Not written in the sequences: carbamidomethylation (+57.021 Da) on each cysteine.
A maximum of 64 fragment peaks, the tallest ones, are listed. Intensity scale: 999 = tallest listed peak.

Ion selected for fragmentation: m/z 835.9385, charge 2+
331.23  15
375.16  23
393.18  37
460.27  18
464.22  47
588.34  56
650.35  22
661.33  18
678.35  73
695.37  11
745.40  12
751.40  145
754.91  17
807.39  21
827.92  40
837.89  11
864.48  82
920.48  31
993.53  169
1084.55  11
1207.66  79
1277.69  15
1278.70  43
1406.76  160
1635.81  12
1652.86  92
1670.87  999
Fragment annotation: 1670.87 -> precursor, 993.53 -> y8, 1406.76 -> y11, 751.40 -> y6, 864.48 -> y7, 1207.66 -> y9, 678.35 -> b5, 588.34 -> y5, 464.22 -> b4, 1278.70 -> y10, 393.18 -> b3, 920.48 -> b7, 375.16 -> b3-H2O, 650.35 -> a5, 807.39 -> b6, 460.27 -> y4, 331.23 -> y3, 745.40 -> y12-H2O^2, 695.37 -> y11-NH3^2
Top hit: YTQAK[+86.0368]EIYQEALK
Reliability: fairly confident
Molecular formula: C76H119N17O25 | Calculated mass: 1669.8563 Da | Error: +3.7 ppm | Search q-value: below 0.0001 | Residues the ladder does not order: Y1-T2, A11-K13

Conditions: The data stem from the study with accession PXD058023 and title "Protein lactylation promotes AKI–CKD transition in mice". The specimen is from Mus musculus. Experimental condition: material: kidney. The peptides result from digestion with trypsin. Data were collected on timsTOF Pro. Fragment m/z values are singly charged equivalents where a charge could be assigned, and as recorded otherwise.